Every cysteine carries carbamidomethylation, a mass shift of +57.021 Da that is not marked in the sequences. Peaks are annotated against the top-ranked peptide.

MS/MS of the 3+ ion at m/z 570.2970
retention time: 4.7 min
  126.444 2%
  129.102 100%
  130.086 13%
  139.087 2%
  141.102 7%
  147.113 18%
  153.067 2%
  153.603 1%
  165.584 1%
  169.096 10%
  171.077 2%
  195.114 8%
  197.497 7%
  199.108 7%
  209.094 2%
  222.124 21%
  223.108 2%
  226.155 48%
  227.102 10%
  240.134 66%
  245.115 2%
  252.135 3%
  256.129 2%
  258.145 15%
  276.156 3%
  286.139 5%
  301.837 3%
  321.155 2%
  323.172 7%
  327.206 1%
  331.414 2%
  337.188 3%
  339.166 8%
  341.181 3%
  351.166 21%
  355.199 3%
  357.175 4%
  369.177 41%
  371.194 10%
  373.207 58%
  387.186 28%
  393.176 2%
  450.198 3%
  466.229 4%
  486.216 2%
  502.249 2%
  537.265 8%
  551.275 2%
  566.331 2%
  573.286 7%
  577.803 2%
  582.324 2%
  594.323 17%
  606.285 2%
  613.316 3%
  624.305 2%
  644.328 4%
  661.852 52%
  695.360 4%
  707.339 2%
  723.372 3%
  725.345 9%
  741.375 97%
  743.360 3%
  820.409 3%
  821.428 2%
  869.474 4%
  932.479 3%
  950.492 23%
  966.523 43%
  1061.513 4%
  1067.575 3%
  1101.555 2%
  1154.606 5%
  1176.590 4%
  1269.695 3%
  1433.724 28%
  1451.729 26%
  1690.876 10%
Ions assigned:
* 147.113 = y(1) +K
* 276.156 = y(2) +E
* 373.207 = y(3) +P
* 502.249 = y(4) +E
* 573.286 = y(5) +A
* 644.328 = y(6) +A
* 741.375 = y(7) +P
* 371.194 = y(7)²⁺
* 869.474 = y(8) +K
* 966.523 = y(9) +P
* 1067.575 = y(10) +T
* 1154.606 = y(11) +S
* 577.803 = y(11)²⁺
* 613.316 = y(12)²⁺ +A
* 661.852 = y(13)²⁺ +P
* 1451.729 = y(14) +E
* 258.145 = b(2) +EK
* 387.186 = b(3) +E
* 743.360 = b(7)
* 1433.724 = b(14)
* 129.102 = y(1)-H2O
* 130.086 = y(1)-NH3
* 355.199 = y(3)-H2O
* 723.372 = y(7)-H2O
* 240.134 = b(2)-H2O
* 369.177 = b(3)-H2O
* 466.229 = b(4)-H2O
* 537.265 = b(5)-H2O
* 624.305 = b(6)-H2O
* 725.345 = b(7)-H2O
* 950.492 = b(9)-H2O
* 141.102 = PA-CO internal
* 169.096 = PA internal
* 199.108 = TP internal
* 226.155 = PK internal
* 227.102 = EP internal
* 256.129 = PAS internal
* 286.139 = STP internal
* 357.175 = PAST internal
* 582.324 = PASTPK internal
* 594.323 = PKPAAE internal
Proposed sequence: EKEPASTPKPAAEPEK (99%)
PTMs: none; Precursor error: +0.7 ppm; Species: Sordaria macrospora; Observed mass: 1707.869 Da; Residues the ladder does not order: E1-K2

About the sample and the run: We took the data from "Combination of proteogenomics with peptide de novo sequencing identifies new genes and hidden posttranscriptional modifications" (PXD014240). The origin of the sample is Sordaria macrospora. Experimental condition: strain: R19027 (wild type); genotype: wild type; genome: PRJNA391581; material: mycelium; time: 7 days; medium: BMM liquid medium; method: trypsin digestion, pH 8. Protease: trypsin.